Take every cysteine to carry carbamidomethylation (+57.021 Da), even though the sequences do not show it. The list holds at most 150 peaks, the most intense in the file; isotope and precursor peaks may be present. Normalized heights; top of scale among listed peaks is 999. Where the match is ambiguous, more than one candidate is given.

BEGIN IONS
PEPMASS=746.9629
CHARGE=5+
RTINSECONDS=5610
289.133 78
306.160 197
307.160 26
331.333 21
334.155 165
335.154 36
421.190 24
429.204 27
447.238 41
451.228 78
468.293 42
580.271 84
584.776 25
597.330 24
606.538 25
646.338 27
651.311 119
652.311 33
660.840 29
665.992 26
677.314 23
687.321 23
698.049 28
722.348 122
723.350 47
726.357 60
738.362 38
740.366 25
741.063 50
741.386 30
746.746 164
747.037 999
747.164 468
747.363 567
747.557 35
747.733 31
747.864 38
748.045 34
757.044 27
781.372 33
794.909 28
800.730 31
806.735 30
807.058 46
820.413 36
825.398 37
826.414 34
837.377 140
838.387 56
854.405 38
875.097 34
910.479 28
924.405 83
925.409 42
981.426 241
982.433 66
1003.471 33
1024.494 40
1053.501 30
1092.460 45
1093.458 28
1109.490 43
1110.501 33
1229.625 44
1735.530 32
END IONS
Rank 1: WFIQPGHHPNPTGLTNVHKGSSTQQGSDAAEFER
Match probability: 0.90
Modified residues: none; Calculated mass: 3729.7673 Da; Error: +2.9 ppm; Explained intensity: 33%; Bond coverage: 10 of 33; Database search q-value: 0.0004; Observed mass: 3729.778 Da
Peaks accounted for: y9 = 981.426; a2 = 306.160; b2 = 334.155; y7 = 837.377; y6 = 722.348; y5 = 651.311; y4 = 580.271; y8 = 924.405; y3 = 451.228; y9 M+1 = 982.433; b13-H2O++ = 726.357; y7 M+1 = 838.387; y6 M+1 = 723.350; y10-NH3 = 1092.460; y10 = 1109.490; y8 M+1 = 925.409; b3 = 447.238; y5 M+1 = 652.311; y10 M+1 = 1110.501; y10-NH3 M+1 = 1093.458; a2 M+1 = 307.160

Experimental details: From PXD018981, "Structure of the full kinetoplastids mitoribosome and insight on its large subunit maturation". Species listed for the study: Leishmania tarentolae and Trypanosoma cruzi cruzi. Protease for the digest: trypsin. Mass spectrometer: Q Exactive.